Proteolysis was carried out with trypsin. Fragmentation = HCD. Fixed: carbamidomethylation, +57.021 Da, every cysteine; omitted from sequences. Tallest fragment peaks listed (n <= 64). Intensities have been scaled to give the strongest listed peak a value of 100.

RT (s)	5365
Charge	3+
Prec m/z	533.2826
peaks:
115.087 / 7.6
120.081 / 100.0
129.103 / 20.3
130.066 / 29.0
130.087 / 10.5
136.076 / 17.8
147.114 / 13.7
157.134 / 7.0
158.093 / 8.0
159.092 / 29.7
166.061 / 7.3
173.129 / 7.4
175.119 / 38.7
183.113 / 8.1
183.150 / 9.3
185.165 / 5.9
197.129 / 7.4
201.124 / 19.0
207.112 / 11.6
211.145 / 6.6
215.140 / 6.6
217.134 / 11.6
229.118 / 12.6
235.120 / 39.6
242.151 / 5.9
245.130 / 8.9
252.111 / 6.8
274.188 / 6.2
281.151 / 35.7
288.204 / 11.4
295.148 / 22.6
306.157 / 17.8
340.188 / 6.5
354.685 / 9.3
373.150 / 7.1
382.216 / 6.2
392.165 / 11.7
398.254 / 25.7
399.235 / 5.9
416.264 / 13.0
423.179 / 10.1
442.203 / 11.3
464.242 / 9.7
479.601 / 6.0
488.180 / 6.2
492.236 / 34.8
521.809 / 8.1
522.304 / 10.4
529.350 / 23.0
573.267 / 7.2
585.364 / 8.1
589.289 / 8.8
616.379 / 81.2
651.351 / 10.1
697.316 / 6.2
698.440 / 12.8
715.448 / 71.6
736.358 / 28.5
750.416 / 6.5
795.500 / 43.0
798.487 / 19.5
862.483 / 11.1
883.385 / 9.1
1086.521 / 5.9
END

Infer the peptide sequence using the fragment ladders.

Precursor (3+) at m/z 533.2826: neutral mass 1596.826 Da.

y ions, from the C-terminus, starting at water plus a proton (19.018):
y1 175.119: +156.101 = R
y2 288.204: +113.085 = L/I
y3 416.264: +128.060 = Q
y4 529.350: +113.086 = L/I
y5 616.379: +87.029 = S
y6 715.448: +99.069 = V
y7 862.483: +147.035 = M(+15.99)
Between the last y ion and the whole peptide (MH+): 735.35 = an unread stretch

b ladder, starting at 1.007 for a proton, read from the N-terminus:
b2 235.120: +234.113 = a gap (could be A + Y, or F + S, or H + P, in either order)
b3 306.157: +71.037 = A
b4 492.236: +186.079 = W
b5 589.289: +97.053 = P
b6 736.358: +147.069 = F

These steps get as far as [234.113 Da]AWPFM(ox)VSLQLR, leaving the gaps open. Mass does not tell L from I, so L stands for either.

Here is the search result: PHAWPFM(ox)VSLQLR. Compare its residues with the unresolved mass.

234.113 Da is PH, whose residues add up to 234.112.
The peptide's calculated mass is 1596.824 Da.

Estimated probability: 99%
Matched peaks:
m/z 120.081: imm F
m/z 158.093: y1-NH3+
m/z 159.092: imm W
m/z 173.129: int. SL-CO
m/z 175.119: y1+
m/z 183.113: int. SL-H2O
m/z 201.124: int. SL
m/z 217.134: int. PF-CO
m/z 235.120: b2+
m/z 242.151: int. LQ
m/z 245.130: int. PF
m/z 288.204: y2+
m/z 295.148: b5++
m/z 306.157: b3+
m/z 392.165: int. PFM(ox)
m/z 398.254: y3-H2O+
m/z 399.235: y3-NH3+
m/z 416.264: y3+
m/z 442.203: b7++
m/z 464.242: a4+
m/z 492.236: b4+
m/z 529.350: y4+
m/z 589.289: b5+
m/z 616.379: y5+
m/z 715.448: y6+
m/z 736.358: b6+
m/z 798.487: y7-CH4SO+
m/z 862.483: y7+